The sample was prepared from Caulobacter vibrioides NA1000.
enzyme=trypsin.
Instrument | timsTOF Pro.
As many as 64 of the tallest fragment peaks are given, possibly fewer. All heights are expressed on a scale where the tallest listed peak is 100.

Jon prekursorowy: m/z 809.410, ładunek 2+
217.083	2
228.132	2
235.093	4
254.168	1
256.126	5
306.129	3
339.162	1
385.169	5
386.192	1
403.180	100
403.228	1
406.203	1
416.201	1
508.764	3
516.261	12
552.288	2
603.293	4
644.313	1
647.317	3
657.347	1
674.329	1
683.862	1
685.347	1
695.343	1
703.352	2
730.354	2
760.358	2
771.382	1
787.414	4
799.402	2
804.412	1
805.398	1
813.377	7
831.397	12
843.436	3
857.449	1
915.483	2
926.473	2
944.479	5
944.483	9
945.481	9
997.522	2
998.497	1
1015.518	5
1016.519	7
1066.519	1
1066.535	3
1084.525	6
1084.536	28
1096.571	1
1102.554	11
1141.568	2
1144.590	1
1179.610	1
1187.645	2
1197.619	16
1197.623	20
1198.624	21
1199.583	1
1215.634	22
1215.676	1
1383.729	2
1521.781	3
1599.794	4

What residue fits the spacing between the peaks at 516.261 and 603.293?
The gap comes to 87.032. The residue that fits is serine (S), residue mass 87.032.

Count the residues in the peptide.
Number of residues: 17.

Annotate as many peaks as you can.
217.083: y2-H2O+, 235.093: y2+, 256.126: int PAS, 306.129: y3+, 385.169: y4-H2O+, 403.180: y4+, 516.261: y5+, 603.293: y6+, 674.329: y7+, 703.352: b7+, 760.358: b8+, 787.414: y8+, 813.377: b9-H2O+, 831.397: b9+, 915.483: y10+, 926.473: b10-H2O+, 944.483: b10+, 945.481: b10+ iso1, 997.522: b11-H2O+, 998.497: b11-NH3+, 1015.518: b11+, 1084.536: b12-H2O+, 1102.554: b12+, 1187.645: a13+, 1197.623: b13-H2O+, 1198.624: b13-NH3+, 1215.634: b13+, 1383.729: b15+

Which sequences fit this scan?
TPVGSFNGALASLPASE
Estimated confidence: 99%

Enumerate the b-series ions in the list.
b7, b8, b9, b10, b11, b12, b13 and b15.

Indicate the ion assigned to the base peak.
Peak m/z 403.180 -> y4+: the last 4 residues (PASE), charge 1+.

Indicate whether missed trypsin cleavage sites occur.
Missed cleavages: none.

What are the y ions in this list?
y2, y3, y4, y5, y6, y7, y8 and y10.